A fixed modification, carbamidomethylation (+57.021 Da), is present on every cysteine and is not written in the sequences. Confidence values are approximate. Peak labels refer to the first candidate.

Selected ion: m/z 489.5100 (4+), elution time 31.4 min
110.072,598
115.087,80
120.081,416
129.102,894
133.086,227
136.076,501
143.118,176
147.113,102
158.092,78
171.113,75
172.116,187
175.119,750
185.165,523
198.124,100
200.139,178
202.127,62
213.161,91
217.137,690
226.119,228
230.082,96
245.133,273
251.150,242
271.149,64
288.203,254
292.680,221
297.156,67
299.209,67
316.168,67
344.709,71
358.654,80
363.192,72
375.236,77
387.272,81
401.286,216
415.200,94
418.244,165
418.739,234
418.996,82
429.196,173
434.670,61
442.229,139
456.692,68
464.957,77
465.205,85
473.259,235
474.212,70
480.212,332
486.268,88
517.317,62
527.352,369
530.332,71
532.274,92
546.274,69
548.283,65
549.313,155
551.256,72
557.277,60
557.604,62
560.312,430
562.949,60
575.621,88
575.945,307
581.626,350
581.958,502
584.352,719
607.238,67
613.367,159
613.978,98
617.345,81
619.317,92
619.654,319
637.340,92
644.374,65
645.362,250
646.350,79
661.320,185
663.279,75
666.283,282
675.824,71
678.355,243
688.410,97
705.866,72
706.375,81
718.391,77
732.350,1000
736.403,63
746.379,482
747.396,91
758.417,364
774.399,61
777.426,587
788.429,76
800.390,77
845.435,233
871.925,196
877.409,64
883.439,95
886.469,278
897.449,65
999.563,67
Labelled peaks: 175.119 = y1 | 110.072 = imm(H) | 185.165 = a2 | 581.958 = y15+++ M+1 | 758.417 = y6 | 581.626 = y15+++ | 886.469 = y7 | 288.203 = y2 | 401.286 = y3 | 871.925 = y15++ | 619.317 = y16+++ | 637.340 = y10++ | 213.161 = b2 | 158.092 = y1-NH3 | 705.866 = y11++ | 530.332 = y4 | 999.563 = y8 | 644.374 = y5
Matches: {"VLGSGMHHHLQNNELLR": "90%"}
Monoisotopic mass: 1953.9955 Da
Explained intensity: 24%
Backbone bonds with an ion: 12 of 16
Protein: Interferon-related developmental regulator 2 (IFRD2, Q12894)
Position in protein: 374-390
Taxon: Homo sapiens

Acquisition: Source organism: Homo sapiens. For these spectra the fragmentation method was HCD.